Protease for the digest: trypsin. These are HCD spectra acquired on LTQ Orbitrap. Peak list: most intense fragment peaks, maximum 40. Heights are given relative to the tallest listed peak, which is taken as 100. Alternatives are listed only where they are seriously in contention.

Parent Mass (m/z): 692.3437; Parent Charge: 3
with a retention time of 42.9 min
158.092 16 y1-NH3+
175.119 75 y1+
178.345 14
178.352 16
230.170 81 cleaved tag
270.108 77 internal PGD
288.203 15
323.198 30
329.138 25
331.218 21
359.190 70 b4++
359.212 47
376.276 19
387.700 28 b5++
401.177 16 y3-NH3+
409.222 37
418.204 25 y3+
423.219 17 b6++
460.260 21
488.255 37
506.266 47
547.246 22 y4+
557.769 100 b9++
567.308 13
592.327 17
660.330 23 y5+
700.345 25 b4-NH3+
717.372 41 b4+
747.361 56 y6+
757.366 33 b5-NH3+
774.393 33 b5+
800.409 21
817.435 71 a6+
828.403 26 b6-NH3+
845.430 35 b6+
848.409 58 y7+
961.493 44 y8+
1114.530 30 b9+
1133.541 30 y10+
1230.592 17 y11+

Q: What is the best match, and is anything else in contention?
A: [TMT6plex]-RESDGAPGDLTSLENER (firm, 99%)

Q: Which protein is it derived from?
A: Sorbin and SH3 domain-containing protein 1 (SORBS1, Q9BX66, Homo sapiens), residues 663 to 679.

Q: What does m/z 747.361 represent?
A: m/z 747.361 corresponds to y6+, i.e. the last 6 residues (SLENER), charge 1+.

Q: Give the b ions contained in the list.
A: b4, b5, b6 and b9.